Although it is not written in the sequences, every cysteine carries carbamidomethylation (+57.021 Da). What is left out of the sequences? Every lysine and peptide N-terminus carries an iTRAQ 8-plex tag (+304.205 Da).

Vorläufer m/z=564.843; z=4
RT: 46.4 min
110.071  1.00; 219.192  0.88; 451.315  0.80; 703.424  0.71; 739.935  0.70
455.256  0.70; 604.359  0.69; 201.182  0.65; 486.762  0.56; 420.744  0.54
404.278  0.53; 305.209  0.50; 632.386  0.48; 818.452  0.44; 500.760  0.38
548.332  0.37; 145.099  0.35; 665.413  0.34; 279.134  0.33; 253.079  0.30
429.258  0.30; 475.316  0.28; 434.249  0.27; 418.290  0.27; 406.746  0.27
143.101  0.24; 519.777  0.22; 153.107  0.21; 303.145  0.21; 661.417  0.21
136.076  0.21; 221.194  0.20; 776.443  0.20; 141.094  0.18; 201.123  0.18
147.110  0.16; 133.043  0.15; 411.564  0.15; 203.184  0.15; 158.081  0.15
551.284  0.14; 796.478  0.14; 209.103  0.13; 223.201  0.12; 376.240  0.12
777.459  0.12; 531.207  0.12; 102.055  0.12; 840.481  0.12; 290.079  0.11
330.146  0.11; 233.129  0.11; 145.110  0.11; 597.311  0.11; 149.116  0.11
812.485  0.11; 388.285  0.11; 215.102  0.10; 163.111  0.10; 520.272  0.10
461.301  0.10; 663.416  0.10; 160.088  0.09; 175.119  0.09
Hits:
* VAEVDIKDLVDK | 99%
Modified residues: only the fixed ones | Theoretical neutral mass: 2255.3505 Da | Intensity explained: 34% | Backbone bonds with an ion: 9 of 11 | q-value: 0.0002 | From protein: 28S ribosomal protein S27, mitochondrial (C7M84_024872, A0A3R7PZE4) | Organism: Penaeus vannamei
Ion assignments: y1 +K = 451.315; y3 +VD = 665.413; y6 2+ +KDL = 663.416; y8 2+ +DI = 777.459; b1 +V = 404.278; b2 +A = 475.316; b3 +E = 604.359; b4 +V = 703.424; b5 +D = 818.452; b8 2+ +IKD = 739.935; b9 2+ +L = 796.478; y2-H2O = 548.332; internal-DIK = 661.417; internal-DIKD = 776.443; E immonium = 102.055; cleaved tag = 305.209

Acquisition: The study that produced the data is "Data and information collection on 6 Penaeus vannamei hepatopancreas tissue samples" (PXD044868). Taxon: Penaeus vannamei. Sample conditions: material: hepatopancreas; treatment: white spot syndrome virus infection; time: 12 h post infection. Proteolysis was carried out with trypsin. The mass spectrometer was Q Exactive HF.